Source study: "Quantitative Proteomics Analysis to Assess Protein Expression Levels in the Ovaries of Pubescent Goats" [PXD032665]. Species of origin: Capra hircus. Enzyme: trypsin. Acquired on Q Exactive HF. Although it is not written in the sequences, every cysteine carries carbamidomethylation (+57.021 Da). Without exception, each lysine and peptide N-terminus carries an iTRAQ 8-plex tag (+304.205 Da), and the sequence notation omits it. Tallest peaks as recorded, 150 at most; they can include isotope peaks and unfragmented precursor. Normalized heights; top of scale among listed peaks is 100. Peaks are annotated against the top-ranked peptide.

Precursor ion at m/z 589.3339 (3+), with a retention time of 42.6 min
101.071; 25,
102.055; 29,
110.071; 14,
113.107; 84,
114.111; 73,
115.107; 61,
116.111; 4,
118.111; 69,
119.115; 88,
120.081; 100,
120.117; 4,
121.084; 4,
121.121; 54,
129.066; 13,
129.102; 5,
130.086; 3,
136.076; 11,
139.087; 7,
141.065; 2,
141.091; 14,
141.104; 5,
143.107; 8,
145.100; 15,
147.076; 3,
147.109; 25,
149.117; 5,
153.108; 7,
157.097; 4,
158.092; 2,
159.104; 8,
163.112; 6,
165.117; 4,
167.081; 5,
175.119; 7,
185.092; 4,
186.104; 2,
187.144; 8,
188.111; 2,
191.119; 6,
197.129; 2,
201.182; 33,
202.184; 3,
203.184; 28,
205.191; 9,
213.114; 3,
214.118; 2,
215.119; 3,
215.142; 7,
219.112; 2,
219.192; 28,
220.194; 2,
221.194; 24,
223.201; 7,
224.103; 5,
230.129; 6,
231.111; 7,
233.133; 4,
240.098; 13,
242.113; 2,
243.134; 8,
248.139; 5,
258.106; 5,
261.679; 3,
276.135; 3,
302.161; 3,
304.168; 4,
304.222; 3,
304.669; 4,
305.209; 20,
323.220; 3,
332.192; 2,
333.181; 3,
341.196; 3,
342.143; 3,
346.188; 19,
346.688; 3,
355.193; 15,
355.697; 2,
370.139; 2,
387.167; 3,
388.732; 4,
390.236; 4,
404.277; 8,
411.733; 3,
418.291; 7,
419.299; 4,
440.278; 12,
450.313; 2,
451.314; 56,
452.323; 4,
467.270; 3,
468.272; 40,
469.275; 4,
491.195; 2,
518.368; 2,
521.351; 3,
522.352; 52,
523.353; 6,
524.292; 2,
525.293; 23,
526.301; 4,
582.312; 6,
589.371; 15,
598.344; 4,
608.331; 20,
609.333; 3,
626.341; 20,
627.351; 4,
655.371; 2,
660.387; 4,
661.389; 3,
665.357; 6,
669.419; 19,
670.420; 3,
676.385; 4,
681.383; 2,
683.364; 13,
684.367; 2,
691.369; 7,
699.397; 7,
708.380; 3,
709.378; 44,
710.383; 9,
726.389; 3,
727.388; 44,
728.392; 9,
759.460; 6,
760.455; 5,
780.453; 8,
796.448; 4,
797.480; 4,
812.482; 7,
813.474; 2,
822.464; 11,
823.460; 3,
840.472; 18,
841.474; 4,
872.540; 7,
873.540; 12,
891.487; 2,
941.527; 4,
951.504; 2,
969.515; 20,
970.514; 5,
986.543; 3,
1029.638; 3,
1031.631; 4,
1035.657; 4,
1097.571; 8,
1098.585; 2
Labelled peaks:
- y1+, 451.314
- y2+, 522.352
- y2++, 261.679
- y3+, 669.419
- y4+, 797.480
- b1+, 468.272
- b2+, 525.293
- b3+, 626.341
- b4+, 727.388
- b5+, 840.472
- b6+, 969.515
- b7+, 1097.571
- y4-NH3+, 780.453
- b3-H2O+, 608.331
- b4-H2O+, 709.378
- b5-H2O+, 822.464
- b6-H2O+, 951.504
- a1+, 440.278
- a3+, 598.344
- a4+, 699.397
- a5+, 812.482
- imm. Q, 101.071
- imm. E, 102.055
- imm. Y, 136.076
- whole tag, 305.209
- tag reporter, 113.107
- tag reporter, 114.111
- tag reporter, 115.107
- tag reporter, 116.111
- tag reporter, 118.111
- tag reporter, 119.115
- tag reporter, 120.117
- tag reporter, 121.121
- b1+ isotope, 469.275
- y2+ isotope, 523.353
- b2+ isotope, 526.301
- b3-H2O+ isotope, 609.333
- b3+ isotope, 627.351
- y3+ isotope, 670.420
- b4-H2O+ isotope, 710.383
- b4+ isotope, 728.392
- b5+ isotope, 841.474
- b6+ isotope, 970.514
Putative IDs:
1. YGTTLEQFAK [0.99]
Modifications: only the fixed ones; Monoisotopic mass: 1764.9872 Da; Mass error: -4.1 ppm; Intensity explained: 57%; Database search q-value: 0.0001